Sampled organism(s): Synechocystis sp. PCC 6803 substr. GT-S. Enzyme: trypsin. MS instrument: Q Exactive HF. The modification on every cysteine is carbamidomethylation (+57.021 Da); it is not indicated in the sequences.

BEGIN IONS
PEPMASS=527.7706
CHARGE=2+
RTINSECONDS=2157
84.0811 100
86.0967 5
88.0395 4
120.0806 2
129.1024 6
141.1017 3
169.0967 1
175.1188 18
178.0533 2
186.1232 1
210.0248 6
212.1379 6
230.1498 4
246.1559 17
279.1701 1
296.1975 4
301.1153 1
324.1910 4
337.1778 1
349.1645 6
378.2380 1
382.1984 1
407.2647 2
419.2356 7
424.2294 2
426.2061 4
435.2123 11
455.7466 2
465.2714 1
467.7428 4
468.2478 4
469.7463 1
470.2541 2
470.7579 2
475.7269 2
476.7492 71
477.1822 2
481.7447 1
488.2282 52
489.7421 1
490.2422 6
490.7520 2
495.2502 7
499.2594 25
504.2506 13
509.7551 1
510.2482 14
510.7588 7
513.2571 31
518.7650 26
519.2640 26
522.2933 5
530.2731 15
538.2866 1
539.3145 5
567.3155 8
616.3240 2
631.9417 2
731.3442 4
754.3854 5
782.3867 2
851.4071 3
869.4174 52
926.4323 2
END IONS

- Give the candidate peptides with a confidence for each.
  - KGGEFYTPR (fairly high, 85%)

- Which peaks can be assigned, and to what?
  imm(K-NH3): 84.0811
imm(F): 120.0806
b2-NH3: 169.0967
y1: 175.1188
b2: 186.1232
y7-H2O 2+: 426.2061
y7 2+: 435.2123
precursor-H2O 2+: 518.7650
b5: 519.2640
y7-H2O: 851.4071
y7: 869.4174
y8: 926.4323

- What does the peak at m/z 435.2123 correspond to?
  m/z 435.2123 corresponds to y7 2+, i.e. the last 7 residues (GEFYTPR), charge 2+.

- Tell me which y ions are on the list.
  y1, y7 and y8.

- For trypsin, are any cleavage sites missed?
  The chain stayed uncut after K1, which makes 1.